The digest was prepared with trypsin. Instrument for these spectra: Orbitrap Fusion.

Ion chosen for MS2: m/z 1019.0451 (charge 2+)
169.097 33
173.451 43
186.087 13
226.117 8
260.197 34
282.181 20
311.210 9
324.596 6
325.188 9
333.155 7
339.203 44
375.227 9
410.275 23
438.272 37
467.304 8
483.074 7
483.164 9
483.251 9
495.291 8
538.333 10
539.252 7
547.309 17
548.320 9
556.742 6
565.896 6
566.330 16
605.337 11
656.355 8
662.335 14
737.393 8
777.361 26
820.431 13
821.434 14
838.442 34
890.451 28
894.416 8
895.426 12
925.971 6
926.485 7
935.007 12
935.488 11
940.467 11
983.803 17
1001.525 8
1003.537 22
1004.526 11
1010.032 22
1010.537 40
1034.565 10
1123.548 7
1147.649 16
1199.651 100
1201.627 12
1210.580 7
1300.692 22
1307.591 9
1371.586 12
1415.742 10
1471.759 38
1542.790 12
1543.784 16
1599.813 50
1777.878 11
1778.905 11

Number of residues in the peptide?
21 amino acid residues.

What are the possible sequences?
PALGVGAGNTPVIIDDTADIK (firm)

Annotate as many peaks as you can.
169.10: b_2+; 186.09: internal GAG; 260.20: y_2+; 282.18: b_3+; 311.21: a_4+; 339.20: b_4+; 375.23: y_3+; 410.28: a_5+; 438.27: b_5+; 495.29: b_6+; 538.33: a_7+; 547.31: y_5+; 548.32: b_7-H2O+; 566.33: b_7+; 605.34: b_8-H2O+; 662.34: y_6+; 737.39: b_9+; 777.36: y_7+; 820.43: b_10-H2O+; 838.44: b_10+; 890.45: y_8+; 926.49: y_19-NH3++; 935.01: y_19++; 935.49: b_11+; 1003.54: y_9+; 1010.03: prec-H2O++; 1010.54: prec-NH3++; 1034.57: b_12+; 1147.65: b_13+; 1199.65: y_11+; 1300.69: y_12+; 1471.76: y_14+; 1542.79: y_15+; 1543.78: y_15+ M+1; 1599.81: y_16+; 1777.88: b_19+

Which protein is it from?
Aldehyde-alcohol dehydrogenase (CLOSTASPAR_00305, C0CTK7, [Clostridium] asparagiforme), residues 221 to 241.

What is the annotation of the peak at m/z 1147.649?
That peak, m/z 1147.649, is b_13+: the first 13 residues (PALGVGAGNTPVI), charge 1+.

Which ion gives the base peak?
The peak at m/z 1199.651 belongs to y_11+, i.e. the last 11 residues (PVIIDDTADIK), charge 1+.

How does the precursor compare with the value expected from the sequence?
Against the calculated m/z of 1019.0468, the error is -1.6 ppm.